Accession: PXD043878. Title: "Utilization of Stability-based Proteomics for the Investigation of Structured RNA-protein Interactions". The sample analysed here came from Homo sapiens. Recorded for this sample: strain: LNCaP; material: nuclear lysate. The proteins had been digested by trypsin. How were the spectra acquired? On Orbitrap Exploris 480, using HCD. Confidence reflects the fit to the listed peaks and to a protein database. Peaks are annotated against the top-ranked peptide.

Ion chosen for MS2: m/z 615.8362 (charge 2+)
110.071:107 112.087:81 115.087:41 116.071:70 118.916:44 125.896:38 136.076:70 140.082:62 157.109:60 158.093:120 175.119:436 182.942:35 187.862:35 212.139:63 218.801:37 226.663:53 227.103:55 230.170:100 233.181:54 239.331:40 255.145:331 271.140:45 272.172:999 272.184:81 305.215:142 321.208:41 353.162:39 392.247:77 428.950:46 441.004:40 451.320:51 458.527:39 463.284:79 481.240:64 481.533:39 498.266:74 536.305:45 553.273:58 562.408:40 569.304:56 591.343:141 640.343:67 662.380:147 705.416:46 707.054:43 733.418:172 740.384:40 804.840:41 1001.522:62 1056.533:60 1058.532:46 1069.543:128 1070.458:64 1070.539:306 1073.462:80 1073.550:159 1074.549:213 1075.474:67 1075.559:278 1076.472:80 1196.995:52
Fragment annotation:
y1 +R	175.12
y2 +P	272.17
y4 +PE	498.27
y5 +A	569.30
y6 +A	640.34
b1 +[+304.2071]-S	392.25
b2 +A	463.28
b3 +Q	591.34
b4 +A	662.38
b5 +A	733.42
y1-H2O	157.11
y1-NH3	158.09
y2-NH3	255.15
y4-NH3	481.24
int. PE	227.10
int. AQA	271.14
imm R-NH3	112.09
whole tag	305.22
Best match: [+304.2071]-SAQAAPEPR (confidence 0.99)
Precursor mass error: -9.0 ppm
Explained intensity: 50%
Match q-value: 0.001
Neutral mass: 1229.658 Da